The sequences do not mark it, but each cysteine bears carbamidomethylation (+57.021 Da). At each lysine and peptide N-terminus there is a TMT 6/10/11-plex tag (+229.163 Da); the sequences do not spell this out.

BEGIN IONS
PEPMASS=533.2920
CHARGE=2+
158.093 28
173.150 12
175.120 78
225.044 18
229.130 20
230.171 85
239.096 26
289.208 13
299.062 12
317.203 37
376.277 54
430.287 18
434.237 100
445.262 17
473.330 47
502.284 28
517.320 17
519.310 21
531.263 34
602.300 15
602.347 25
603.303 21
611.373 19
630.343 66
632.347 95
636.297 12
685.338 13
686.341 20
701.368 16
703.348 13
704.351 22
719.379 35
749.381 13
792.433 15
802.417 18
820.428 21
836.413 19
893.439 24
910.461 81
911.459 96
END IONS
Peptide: SLSN[+0.9840]STAR [near certain]
Calculated mass: 1064.5665 Da | Precursor mass error: +2.8 ppm | Share of listed intensity explained: 47% | Bond coverage: 7 of 7 | Protein: Serpin H1 (Serpinh1, P19324) | Residues: 116-123 | Measured neutral mass: 1064.569 Da | Order taken from the database: none
Assignments: 158.093 -> y1-17, 175.120 -> y1, 229.130 -> y2-17, 230.171 -> intact tag, 289.208 -> a1, 317.203 -> b1, 430.287 -> b2, 434.237 -> y4, 517.320 -> b3, 632.347 -> b4, 636.297 -> y6, 701.368 -> b5-18, 719.379 -> b5, 749.381 -> y7, 792.433 -> a6, 802.417 -> b6-18, 820.428 -> b6

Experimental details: The analysed material came from Mus musculus. Sample details: strain: C57BL/6J; material: pancreatic islets.